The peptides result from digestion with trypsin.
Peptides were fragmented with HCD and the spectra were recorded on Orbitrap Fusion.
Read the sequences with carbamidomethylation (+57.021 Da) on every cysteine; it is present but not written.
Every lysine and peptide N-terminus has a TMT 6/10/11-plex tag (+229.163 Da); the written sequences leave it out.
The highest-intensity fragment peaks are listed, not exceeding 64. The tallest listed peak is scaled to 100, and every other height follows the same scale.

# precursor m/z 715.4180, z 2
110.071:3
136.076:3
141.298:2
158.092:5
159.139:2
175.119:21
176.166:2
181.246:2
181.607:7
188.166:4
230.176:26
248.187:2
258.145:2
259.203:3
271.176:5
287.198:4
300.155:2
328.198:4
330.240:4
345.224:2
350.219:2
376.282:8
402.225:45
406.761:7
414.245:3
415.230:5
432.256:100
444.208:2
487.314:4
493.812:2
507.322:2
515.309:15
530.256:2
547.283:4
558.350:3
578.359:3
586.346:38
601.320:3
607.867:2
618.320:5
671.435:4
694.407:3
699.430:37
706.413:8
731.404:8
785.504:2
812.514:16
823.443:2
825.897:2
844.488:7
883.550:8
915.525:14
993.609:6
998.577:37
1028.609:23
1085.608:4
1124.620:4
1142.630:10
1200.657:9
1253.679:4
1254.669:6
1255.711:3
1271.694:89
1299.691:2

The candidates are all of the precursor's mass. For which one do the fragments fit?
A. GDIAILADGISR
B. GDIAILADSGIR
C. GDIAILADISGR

(B)

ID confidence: secure
What each peak is:
ion	m/z
y4	432.256
b2	402.225
b4	586.346
b5	699.430
b8	998.577
y10	1028.609
y1	175.119
b6	812.514
b3	515.309
y9	915.525
b10	1142.630
precursor-18^2	706.413
y7	731.404
b7	883.550
y8	844.488
y6	618.320
y4-17	415.230
y1-17	158.092
y2-17	271.176
y3-17	328.198
b10-18	1124.620
y5	547.283
b9	1085.608
a3	487.314
b11	1255.711
y4-18	414.245
internal-DIA	300.155
internal-SGI	258.145
y3	345.224
y5-17	530.256